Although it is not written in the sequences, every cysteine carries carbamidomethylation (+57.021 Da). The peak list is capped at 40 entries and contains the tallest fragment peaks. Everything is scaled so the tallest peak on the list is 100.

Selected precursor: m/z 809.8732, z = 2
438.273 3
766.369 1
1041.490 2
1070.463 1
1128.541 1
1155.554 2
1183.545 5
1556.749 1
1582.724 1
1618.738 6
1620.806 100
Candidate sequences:
  SSAASSSGAFLTM[Oxidation]ETR: tentative, 60%
Precursor neutral mass: 1617.732 Da
Annotated peaks: 766.37: y6; 1041.49: y9; 1128.54: y10; 1618.74: parent

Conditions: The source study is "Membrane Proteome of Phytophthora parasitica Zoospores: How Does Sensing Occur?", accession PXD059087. Source organism: Phytophthora nicotianae. Sample details: material: zoospore flagella membrane fraction; time: zoospore stage; medium: V8 liquid medium, then 2% water agar for 7 days, zoospores released in water; extract: membrane-enriched (Mem-PER), SDS-PAGE gel band in-gel tryptic digest. The enzyme used for digestion was trypsin. MS used: timsTOF Pro.